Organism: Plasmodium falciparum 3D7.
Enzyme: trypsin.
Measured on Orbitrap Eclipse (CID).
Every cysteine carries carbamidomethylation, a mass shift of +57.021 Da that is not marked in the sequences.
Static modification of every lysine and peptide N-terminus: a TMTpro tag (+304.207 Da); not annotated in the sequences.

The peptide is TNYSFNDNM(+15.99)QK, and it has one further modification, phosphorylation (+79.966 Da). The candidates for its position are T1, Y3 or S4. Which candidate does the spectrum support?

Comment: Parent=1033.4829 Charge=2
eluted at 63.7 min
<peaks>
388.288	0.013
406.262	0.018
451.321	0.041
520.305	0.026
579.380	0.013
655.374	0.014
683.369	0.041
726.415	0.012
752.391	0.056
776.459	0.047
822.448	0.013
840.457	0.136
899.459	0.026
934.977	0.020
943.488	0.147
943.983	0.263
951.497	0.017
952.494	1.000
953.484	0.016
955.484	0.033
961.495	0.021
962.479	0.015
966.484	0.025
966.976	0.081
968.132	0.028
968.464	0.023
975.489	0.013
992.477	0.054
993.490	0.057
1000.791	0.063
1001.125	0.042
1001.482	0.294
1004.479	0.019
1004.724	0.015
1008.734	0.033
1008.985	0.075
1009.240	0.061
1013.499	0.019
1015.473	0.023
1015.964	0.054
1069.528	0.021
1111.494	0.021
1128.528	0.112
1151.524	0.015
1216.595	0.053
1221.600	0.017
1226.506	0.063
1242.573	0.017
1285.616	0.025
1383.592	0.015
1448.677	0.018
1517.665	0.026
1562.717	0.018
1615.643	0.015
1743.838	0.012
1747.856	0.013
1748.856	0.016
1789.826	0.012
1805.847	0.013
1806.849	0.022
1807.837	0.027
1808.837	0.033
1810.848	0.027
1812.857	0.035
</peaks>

The ion evidence from b3 at 683.369 and y8 at 1383.592 matches a modified S4 and not a modification on Y3. The site that agrees with b1 at 406.262, b2 at 520.305 and b3 at 683.369 is S4 and not T1. Answer: S4 (TNYS(+79.97)FNDNM(+15.99)QK).

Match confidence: high, 99%
Labelled peaks:
b1: 406.262
y1: 451.321
b2: 520.305
y2: 579.380
a3: 655.374
b3: 683.369
y3: 726.415
b4-H3PO4: 752.391
y4-CH4SO: 776.459
y4-H2O: 822.448
y4: 840.457
b5-H3PO4: 899.459
y5: 955.484
prec-CH4SO²⁺: 1001.482
b6-H3PO4: 1013.499
y6: 1069.528
b7-H3PO4: 1128.528
y7: 1216.595
b7: 1226.506
b8-H3PO4: 1242.573
y8-H3PO4: 1285.616
y8: 1383.592
y9-H3PO4: 1448.677
b10-H3PO4: 1517.665
y10-H3PO4: 1562.717
b10: 1615.643